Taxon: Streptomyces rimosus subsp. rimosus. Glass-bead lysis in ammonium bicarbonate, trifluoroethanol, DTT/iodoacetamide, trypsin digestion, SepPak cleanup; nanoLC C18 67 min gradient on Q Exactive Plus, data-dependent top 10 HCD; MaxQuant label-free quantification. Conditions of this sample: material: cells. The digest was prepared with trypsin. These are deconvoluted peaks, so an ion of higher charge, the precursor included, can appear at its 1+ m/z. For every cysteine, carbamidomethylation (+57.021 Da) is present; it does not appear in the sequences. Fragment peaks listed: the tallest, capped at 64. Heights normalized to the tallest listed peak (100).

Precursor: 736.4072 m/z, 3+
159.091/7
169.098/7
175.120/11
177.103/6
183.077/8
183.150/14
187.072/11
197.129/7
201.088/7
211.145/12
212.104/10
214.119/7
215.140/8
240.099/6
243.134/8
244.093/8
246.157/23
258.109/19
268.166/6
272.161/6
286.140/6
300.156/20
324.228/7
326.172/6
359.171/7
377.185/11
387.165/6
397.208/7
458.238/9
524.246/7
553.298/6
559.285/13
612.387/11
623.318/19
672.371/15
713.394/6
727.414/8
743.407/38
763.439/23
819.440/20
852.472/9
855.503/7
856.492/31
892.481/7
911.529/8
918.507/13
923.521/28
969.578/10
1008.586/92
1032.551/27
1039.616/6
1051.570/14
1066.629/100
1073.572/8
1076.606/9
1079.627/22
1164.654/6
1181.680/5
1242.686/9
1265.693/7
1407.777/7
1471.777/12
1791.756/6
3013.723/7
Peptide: N[Deamidated]GTHIVPVVNVAIEPLGVYSK (high, 95%)
Elemental formula: C101H163N25O30
Monoisotopic mass: 2206.1998 Da
Precursor error: +0.0 ppm
Explained intensity: 16%
Bonds covered: 10 of 20
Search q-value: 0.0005
Protein: Lipoprotein (SRIMR7_33985, A0ABY3ZBL7)
Precursor neutral mass: 2206.200 Da
Order not shown by the fragments: N1-I5, P7-V8, A12-I13, P15-L16, G17-V18, Y19-K21
Fragment assignments: y3 at 397.208, y5 at 553.298, y7 at 763.439, y8 at 892.481, y10 at 1076.606, b5 at 524.246, b6 at 623.318, b8 at 819.440, b9 at 918.507, b10 at 1032.551